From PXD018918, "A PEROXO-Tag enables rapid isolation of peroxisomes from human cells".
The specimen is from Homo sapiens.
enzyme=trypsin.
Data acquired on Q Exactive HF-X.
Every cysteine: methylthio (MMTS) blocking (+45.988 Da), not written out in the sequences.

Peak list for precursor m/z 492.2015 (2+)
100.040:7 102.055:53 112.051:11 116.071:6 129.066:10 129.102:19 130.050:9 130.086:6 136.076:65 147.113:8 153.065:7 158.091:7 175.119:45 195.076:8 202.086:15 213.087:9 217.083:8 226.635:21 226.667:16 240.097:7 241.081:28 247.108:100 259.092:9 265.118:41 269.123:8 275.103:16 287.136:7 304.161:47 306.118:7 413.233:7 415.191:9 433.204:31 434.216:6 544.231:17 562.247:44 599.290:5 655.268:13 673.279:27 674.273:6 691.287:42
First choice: EYEEEER (99%)
Theoretical neutral mass: 982.3880 Da; Bond coverage: 5 of 6; Protein: Hsp90 co-chaperone Cdc37 (CDC37, Q16543)
Explained peaks:
102.055: a1
136.076: immonium Y
158.091: y1-NH3
175.119: y1
241.081: int. EE-H2O
259.092: int. EE
265.118: a2
275.103: b2-H2O
287.136: y2-NH3
304.161: y2
415.191: y3-H2O
433.204: y3
544.231: y4-H2O
562.247: y4
673.279: y5-H2O
691.287: y5